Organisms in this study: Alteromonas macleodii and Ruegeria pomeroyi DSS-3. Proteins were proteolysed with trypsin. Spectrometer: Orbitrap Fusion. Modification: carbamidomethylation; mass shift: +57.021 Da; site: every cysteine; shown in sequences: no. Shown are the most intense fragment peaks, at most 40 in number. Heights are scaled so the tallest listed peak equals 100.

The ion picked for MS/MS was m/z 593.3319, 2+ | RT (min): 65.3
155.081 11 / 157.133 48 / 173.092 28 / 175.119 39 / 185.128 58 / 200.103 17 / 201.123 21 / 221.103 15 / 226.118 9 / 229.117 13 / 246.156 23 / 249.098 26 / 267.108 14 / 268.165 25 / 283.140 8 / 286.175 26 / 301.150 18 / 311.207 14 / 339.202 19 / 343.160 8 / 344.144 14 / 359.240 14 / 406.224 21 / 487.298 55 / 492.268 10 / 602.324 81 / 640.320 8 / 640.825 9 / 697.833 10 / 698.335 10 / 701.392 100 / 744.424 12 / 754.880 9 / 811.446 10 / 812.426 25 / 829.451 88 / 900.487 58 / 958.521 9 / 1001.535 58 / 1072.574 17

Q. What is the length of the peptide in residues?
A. The peptide is 11 residues long.

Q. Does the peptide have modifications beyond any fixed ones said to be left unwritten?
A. No, there is none to report.

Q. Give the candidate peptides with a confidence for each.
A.
  LATAQVDQLAR (confidence 0.99)

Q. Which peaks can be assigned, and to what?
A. 701.392 is y6 | 829.451 is y7 | 602.324 is y5 | 900.487 is y8 | 1001.535 is y9 | 185.128 is b2 | 487.298 is y4 | 157.133 is a2 | 175.119 is y1 | 173.092 is internal AT | 286.175 is b3 | 268.165 is b3-H2O | 812.426 is y7-NH3 | 246.156 is y2 | 406.224 is y7-H2O^2+ | 339.202 is b4-H2O | 301.150 is internal TAQ | 1072.574 is y10 | 200.103 is internal AQ | 359.240 is y3 | 155.081 is internal AT-H2O | 811.446 is y7-H2O | 492.268 is y9-H2O^2+ | 283.140 is internal TAQ-H2O | 343.160 is internal QVD

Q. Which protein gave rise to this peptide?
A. Manganese ABC transporter, ATP-binding protein (sitB, Q5LN47, Ruegeria pomeroyi), residues 254 to 264.